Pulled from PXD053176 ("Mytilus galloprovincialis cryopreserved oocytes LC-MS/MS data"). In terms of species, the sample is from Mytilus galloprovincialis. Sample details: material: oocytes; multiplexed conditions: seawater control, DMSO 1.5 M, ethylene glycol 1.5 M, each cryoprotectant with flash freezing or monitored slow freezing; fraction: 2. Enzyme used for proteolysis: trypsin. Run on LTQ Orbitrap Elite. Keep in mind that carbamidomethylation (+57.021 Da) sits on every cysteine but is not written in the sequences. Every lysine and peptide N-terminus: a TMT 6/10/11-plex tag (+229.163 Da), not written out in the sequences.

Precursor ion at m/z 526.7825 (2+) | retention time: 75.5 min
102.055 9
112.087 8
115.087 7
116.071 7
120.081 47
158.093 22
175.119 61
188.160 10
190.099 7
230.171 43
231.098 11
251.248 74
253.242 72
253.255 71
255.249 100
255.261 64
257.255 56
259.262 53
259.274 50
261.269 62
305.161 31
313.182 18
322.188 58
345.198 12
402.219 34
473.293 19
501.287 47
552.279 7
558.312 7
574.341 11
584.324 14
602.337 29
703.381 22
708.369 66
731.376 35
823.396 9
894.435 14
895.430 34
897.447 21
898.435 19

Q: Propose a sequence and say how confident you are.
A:
1) N[+0.9840]GVTEFR | 0.99

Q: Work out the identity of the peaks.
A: E immonium = 102.055 | R-NH3 immonium = 112.087 | F immonium = 120.081 | y(1)-NH3 = 158.093 | y(1) = 175.119 | tag ion = 230.171 | y(2)-NH3 = 305.161 | y(2) = 322.188 | b(1) = 345.198 | b(2) = 402.219 | a(3) = 473.293 | b(3) = 501.287 | y(4) = 552.279 | a(4) = 574.341 | b(4)-H2O = 584.324 | b(4) = 602.337 | a(5) = 703.381 | y(6) = 708.369 | b(5) = 731.376